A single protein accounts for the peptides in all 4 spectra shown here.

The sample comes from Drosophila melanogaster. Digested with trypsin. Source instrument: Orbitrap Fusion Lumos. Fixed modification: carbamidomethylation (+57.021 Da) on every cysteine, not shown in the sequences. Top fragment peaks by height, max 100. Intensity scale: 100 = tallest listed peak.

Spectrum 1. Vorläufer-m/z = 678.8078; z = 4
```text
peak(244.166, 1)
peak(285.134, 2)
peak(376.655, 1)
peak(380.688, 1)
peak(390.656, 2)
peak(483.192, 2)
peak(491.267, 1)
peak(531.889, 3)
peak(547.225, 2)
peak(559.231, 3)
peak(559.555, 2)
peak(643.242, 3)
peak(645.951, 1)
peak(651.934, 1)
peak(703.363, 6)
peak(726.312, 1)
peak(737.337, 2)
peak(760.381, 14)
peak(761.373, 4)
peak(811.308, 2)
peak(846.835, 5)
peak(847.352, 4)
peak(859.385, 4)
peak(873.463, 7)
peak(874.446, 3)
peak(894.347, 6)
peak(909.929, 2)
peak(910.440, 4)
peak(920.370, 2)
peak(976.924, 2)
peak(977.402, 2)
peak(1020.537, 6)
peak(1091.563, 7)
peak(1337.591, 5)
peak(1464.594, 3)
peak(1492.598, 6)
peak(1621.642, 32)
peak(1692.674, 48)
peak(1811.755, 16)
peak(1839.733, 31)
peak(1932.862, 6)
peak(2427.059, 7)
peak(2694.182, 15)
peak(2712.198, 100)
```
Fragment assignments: 285.134 -> b2 | 380.688 -> y7^2+ | 390.656 -> b7^2+ | 483.192 -> b9^2+ | 547.225 -> b10^2+ | 643.242 -> b6 | 703.363 -> y6 | 760.381 -> y7 | 811.308 -> b14^2+ | 846.835 -> b15^2+ | 873.463 -> y8 | 894.347 -> b8 | 909.929 -> y16^2+ | 920.370 -> b16^2+ | 976.924 -> b17^2+ | 1020.537 -> y9 | 1091.563 -> y10 | 1464.594 -> a13 | 1492.598 -> b13 | 1621.642 -> b14 | 1692.674 -> b15 | 1811.755 -> a16 | 1839.733 -> b16 | 2712.198 -> precursor
Candidate sequences: {"HFDGGEHNAQFDHEAFLGPDESKK": "near certain, 99%"}

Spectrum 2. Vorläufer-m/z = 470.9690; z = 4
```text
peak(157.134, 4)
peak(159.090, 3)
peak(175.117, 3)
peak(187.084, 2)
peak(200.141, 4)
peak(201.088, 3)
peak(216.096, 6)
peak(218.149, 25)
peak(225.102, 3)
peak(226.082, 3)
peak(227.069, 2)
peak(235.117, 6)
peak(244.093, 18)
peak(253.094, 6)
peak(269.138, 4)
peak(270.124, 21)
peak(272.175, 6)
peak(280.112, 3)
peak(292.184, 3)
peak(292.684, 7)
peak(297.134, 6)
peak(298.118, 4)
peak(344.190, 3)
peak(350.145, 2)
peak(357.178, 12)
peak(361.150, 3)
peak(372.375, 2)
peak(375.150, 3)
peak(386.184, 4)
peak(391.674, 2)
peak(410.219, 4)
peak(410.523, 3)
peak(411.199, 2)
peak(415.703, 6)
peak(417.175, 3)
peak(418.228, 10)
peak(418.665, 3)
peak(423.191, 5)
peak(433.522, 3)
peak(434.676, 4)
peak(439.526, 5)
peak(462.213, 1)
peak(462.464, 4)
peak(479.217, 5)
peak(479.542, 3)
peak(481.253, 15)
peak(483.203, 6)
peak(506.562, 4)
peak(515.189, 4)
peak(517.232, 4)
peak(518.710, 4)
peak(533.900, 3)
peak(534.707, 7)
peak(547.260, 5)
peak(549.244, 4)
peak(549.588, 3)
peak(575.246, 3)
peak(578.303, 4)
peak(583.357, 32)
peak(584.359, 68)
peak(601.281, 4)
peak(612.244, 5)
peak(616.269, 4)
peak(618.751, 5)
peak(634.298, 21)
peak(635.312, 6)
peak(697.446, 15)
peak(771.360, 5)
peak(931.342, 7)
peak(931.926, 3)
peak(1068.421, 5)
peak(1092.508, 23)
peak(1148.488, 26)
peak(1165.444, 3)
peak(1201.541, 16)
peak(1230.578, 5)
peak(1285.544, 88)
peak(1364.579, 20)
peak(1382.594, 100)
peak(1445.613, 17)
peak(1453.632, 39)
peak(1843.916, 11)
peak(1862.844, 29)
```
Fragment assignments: 159.090 -> Imm-W | 200.141 -> y2-H2O | 201.088 -> internal EA | 218.149 -> y2 | 235.117 -> internal PH | 253.094 -> internal HD | 297.134 -> b2-H2O | 298.118 -> b2-NH3 | 350.145 -> internal PHD | 386.184 -> y7^2+ | 410.219 -> b3-H2O | 411.199 -> b3-NH3 | 415.703 -> b7-H2O^2+ | 418.228 -> y4 | 481.253 -> b4-H2O | 515.189 -> internal HDFD | 517.232 -> y9^2+ | 578.303 -> b5-H2O | 612.244 -> internal PHDFD | 634.298 -> y6 | 771.360 -> y7 | 1148.488 -> y10 | 1285.544 -> y11 | 1364.579 -> y12-H2O | 1382.594 -> y12 | 1445.613 -> b12-H2O | 1453.632 -> y13
Candidate sequences: {"QWIAPHDFDHSEAEAK": "near certain, 99%"}

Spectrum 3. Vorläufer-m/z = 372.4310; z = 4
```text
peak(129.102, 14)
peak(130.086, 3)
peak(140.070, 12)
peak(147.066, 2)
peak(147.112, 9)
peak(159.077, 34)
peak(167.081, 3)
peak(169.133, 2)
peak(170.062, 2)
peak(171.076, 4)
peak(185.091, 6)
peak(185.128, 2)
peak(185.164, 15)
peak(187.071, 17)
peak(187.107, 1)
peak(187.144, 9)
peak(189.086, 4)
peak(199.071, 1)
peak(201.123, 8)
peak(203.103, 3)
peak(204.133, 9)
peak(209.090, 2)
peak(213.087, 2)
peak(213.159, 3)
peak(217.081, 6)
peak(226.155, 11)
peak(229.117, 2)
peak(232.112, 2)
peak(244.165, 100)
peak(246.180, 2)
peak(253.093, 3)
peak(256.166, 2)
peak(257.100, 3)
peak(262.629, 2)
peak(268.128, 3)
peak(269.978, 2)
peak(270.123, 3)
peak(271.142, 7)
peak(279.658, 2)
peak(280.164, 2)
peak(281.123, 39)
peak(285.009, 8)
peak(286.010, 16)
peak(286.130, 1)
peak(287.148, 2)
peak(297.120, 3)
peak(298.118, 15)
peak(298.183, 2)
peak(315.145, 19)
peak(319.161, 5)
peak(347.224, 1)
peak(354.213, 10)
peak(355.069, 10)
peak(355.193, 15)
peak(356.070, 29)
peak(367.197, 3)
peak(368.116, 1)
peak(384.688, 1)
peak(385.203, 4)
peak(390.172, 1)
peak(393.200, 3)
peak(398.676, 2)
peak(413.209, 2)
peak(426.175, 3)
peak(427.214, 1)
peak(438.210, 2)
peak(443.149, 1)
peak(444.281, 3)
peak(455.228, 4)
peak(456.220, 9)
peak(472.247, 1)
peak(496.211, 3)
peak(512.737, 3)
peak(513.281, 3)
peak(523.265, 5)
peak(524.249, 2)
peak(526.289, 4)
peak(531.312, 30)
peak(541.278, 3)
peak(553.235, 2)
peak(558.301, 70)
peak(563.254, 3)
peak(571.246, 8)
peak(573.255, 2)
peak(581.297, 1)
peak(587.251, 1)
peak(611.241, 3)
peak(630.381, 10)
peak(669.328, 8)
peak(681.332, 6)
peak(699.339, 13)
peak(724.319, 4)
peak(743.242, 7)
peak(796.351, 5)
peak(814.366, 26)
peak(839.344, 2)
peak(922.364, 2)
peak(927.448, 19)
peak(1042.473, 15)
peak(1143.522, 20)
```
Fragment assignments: 129.102 -> y1-H2O | 130.086 -> y1-NH3 | 147.112 -> y1 | 187.107 -> y2-NH3 | 203.103 -> a2 | 204.133 -> y2 | 213.087 -> b2-H2O | 286.130 -> y5^2+ | 319.161 -> y3 | 368.116 -> internal DHD | 398.676 -> y7-H2O^2+ | 427.214 -> b4-H2O | 438.210 -> y4-H2O | 455.228 -> y8-H2O^2+ | 456.220 -> y4 | 496.211 -> internal DKDH | 512.737 -> y9-H2O^2+ | 553.235 -> y5-H2O | 563.254 -> y10-H2O^2+ | 571.246 -> y5 | 681.332 -> y6-H2O | 699.339 -> y6 | 796.351 -> y7-H2O | 814.366 -> y7 | 927.448 -> y8 | 1042.473 -> y9 | 1143.522 -> y10
Candidate sequences: {"ETITDLDKDHDGK": "near certain, 99%"}

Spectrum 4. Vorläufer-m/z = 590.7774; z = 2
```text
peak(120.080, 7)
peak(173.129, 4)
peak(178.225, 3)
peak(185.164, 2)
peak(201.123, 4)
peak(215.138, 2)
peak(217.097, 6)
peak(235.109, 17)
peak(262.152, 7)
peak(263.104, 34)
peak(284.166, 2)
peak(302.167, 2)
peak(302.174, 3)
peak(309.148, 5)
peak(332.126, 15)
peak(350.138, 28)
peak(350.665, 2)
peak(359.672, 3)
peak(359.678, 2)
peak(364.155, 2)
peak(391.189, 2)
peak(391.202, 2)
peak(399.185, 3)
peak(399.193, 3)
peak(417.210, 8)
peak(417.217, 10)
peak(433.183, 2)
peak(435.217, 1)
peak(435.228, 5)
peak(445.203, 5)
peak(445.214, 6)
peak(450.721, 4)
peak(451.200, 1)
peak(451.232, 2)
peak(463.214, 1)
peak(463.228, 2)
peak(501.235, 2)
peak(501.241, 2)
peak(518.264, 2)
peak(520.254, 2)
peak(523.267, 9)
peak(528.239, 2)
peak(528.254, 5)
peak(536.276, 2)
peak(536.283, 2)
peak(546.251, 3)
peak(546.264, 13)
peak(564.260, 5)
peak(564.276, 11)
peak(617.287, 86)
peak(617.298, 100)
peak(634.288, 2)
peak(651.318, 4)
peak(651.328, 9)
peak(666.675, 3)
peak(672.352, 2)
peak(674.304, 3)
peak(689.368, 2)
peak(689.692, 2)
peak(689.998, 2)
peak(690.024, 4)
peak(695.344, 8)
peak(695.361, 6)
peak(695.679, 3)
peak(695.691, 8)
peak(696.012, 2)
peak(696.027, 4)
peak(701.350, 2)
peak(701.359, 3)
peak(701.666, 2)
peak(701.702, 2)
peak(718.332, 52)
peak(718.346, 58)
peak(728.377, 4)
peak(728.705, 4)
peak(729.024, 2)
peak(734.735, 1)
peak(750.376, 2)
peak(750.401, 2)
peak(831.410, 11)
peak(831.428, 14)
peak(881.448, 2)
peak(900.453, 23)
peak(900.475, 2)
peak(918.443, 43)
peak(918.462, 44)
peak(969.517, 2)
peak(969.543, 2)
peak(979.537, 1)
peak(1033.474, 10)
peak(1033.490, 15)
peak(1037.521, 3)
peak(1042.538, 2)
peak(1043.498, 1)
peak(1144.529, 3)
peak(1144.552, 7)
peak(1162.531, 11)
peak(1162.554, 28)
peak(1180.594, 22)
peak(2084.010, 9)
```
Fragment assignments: 120.080 -> Imm-F | 173.129 -> internal SL-CO | 201.123 -> internal SL | 215.138 -> internal LT | 235.109 -> a2 | 262.152 -> y2 | 263.104 -> b2 | 309.148 -> y5^2+ | 332.126 -> b3-H2O | 350.138 -> b3 | 350.665 -> y6-H2O^2+ | 359.672 -> y6^2+ | 391.189 -> y3 | 445.203 -> b4-H2O | 450.721 -> y8-H2O^2+ | 463.214 -> b4 | 546.251 -> b5-H2O | 564.260 -> b5 | 617.287 -> y5 | 718.332 -> y6 | 831.428 -> y7 | 900.453 -> y8-H2O | 918.462 -> y8 | 1033.474 -> y9
Candidate sequences: {"FDSLTPEESR": "near certain, 99%"}

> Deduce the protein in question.
Reticulocalbin-3 (scf, Q9W0H8).

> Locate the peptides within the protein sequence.
HFDGGEHNAQFDHEAFLGPDESKK (45-68), FDSLTPEESR (69-78), ETITDLDKDHDGK (208-220), QWIAPHDFDHSEAEAK (270-285).

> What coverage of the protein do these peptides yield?
Together they cover 63 out of 329 residues (19%).